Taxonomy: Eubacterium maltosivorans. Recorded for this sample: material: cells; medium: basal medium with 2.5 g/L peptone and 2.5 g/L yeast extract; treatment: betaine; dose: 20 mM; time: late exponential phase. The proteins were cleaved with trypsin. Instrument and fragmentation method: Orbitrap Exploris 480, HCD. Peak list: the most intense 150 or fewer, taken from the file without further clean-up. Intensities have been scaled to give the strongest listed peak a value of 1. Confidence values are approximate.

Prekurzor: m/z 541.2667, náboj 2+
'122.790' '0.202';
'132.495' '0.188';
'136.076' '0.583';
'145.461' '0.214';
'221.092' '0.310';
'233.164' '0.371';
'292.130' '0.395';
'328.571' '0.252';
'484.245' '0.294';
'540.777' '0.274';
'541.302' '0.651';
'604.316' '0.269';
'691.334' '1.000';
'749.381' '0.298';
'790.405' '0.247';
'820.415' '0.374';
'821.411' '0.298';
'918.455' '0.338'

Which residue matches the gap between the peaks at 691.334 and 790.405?
The gap is 99.071, which matches valine (V), residue mass 99.068.

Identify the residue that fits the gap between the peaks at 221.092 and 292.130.
Gap of 71.038 observed, consistent with residue mass 71.037 for alanine (A).

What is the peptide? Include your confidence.
YGAVSEQTAR
Confidence in the match: 0.99
Next best: -

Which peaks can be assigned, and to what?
{"136.076": "imm(Y)", "221.092": "b_2", "292.130": "b_3", "604.316": "y_5", "691.334": "y_6", "790.405": "y_7", "918.455": "y_9"}

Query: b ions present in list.
b2 and b3.

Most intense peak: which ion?
The identity of the m/z 691.334 peak is y_6: the last 6 residues (SEQTAR), charge 1+.

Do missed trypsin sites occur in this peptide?
No missed sites.

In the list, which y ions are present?
y5, y6, y7 and y9.